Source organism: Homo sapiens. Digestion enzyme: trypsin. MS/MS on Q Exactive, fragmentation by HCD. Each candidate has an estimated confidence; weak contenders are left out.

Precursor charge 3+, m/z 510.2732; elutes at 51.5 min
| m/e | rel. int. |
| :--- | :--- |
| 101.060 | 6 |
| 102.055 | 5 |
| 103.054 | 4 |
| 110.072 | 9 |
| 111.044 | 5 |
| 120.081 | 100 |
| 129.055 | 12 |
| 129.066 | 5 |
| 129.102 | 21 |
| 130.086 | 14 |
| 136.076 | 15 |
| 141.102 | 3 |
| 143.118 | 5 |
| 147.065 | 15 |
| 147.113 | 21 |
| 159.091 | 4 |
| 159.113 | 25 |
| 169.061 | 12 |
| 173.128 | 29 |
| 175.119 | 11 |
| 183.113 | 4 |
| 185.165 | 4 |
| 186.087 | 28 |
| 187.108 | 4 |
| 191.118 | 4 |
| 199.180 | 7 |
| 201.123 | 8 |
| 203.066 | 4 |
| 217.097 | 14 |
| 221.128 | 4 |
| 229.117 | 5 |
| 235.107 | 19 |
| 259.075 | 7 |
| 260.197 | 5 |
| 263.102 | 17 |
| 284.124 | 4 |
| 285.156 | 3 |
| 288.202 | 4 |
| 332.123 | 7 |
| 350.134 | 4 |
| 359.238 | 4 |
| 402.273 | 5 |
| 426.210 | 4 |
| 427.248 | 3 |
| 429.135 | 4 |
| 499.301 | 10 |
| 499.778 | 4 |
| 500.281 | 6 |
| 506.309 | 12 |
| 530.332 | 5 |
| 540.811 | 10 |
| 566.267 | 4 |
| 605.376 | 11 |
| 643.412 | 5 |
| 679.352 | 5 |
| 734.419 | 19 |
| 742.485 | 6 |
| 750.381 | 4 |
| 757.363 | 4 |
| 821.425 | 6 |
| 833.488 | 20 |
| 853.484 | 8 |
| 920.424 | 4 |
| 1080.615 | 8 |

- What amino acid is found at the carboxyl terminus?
  Lysine, written K.

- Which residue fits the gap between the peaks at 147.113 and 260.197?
  The residue mass of leucine or isoleucine (L/I) is 113.084, which matches the gap of 113.084.

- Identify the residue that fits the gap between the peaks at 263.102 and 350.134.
  gap=87.032; residue=serine (S); residue mass=87.032

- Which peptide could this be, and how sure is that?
  1. FDSVGGLSNHIAALK - 0.99

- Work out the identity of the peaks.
  Imm-H at 110.072 | Imm-F at 120.081 | y_1-H2O+ at 129.102 | y_1-NH3+ at 130.086 | y_1+ at 147.113 | a_2+ at 235.107 | y_2+ at 260.197 | b_2+ at 263.102 | b_3-H2O+ at 332.123 | b_3+ at 350.134 | y_4+ at 402.273 | y_8++ at 427.248 | y_11++ at 540.811 | y_8+ at 853.484 | y_11+ at 1080.615

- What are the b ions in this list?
  b2 and b3.

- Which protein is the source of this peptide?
  ATPase family AAA domain-containing protein 2 (ATAD2, Q6PL18), residues 425 to 439.

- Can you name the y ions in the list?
  y1, y2, y4, y8 and y11.

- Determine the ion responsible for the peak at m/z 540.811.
  The signal at m/z 540.811 corresponds to y_11++, namely the last 11 residues (GGLSNHIAALK), charge 2+.